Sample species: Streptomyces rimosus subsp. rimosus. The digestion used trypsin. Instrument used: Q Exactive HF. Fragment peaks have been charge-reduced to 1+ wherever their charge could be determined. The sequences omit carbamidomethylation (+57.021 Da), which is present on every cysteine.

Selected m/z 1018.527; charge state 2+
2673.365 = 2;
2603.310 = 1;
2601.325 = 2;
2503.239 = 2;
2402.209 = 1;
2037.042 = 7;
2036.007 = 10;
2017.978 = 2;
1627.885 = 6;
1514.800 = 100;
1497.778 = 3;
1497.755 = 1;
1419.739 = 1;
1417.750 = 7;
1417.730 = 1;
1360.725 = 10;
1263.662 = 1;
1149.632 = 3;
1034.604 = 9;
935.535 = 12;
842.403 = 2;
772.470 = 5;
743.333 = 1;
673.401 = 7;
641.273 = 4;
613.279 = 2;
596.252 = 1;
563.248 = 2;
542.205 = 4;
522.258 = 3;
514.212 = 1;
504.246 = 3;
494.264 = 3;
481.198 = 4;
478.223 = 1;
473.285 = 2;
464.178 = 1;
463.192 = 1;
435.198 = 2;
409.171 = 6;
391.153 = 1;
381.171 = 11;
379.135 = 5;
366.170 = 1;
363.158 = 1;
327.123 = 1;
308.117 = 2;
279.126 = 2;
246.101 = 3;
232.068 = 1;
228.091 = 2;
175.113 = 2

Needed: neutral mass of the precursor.
That works out to 2035.039 Da: (m/z − 1.00728) × 2.

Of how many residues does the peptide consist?
19 residues in total.

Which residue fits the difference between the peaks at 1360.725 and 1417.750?
Between the peaks lies a gap of 57.025, matching glycine (G), for which the residue mass is 57.021.

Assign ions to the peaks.
1514.800  y14
935.535  y8
1360.725  y12
1034.604  y9
1417.750  y13
673.401  y6
1627.885  y15
409.171  b4
772.470  y7
1149.632  y10
504.246  b5-H2O
522.258  b5
1497.778  y14-NH3
494.264  a5
473.285  y4
1263.662  y11

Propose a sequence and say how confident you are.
{"TSGYLPGPNDVYVSLAQVR": "99%"}

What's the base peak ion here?
Peak m/z 1514.800 -> y14: the last 14 residues (PGPNDVYVSLAQVR), charge 1+.

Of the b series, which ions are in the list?
b4 and b5.